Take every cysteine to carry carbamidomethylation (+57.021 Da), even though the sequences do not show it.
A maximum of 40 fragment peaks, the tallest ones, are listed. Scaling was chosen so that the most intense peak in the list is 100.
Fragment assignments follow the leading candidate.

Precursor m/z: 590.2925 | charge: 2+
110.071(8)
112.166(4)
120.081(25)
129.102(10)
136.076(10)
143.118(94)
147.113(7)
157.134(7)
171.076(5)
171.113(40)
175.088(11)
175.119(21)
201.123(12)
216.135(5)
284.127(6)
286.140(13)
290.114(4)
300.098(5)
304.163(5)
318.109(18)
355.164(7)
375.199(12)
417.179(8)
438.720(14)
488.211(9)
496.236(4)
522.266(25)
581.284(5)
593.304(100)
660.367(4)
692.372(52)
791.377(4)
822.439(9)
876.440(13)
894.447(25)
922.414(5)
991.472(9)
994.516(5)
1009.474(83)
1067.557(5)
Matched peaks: 175.119 (y1 +R), 304.163 (y2 +E), 375.199 (y3 +A), 522.266 (y4 +F), 593.304 (y5 +A), 692.372 (y6 +V), 894.447 (y7 +W(ox)), 1009.474 (y8 +D), 171.113 (b2 +AV), 286.140 (b3 +D), 488.211 (b4 +W(ox)), 438.720 (y7-18(2+)), 991.472 (y8-18), 496.236 (y8-18(2+)), 143.118 (a2), 581.284 (parent-18(2+)), 290.114 (int. DW(ox)-28), 318.109 (int. DW(ox)), 417.179 (int. VDW(ox)), 120.081 (immonium F)
Possible identities:
- AVDW(ox)VAFAER - 90%
Modifications: oxidation on W4; Chemical formula: C54H78N14O16; Calculated monoisotopic mass: 1178.5720 Da; Intensity explained: 80%; Bond coverage: 8 of 9; Neutral mass: 1178.570 Da

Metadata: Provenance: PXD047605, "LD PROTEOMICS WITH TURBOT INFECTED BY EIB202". Sample source (organism): Scophthalmus maximus. Recorded for this sample: material: liver lipid droplets; time: 48 hours post-injection; treatment: PBS injection (control). The digest was prepared with trypsin. Precursors were fragmented using HCD; instrument: Q Exactive HF.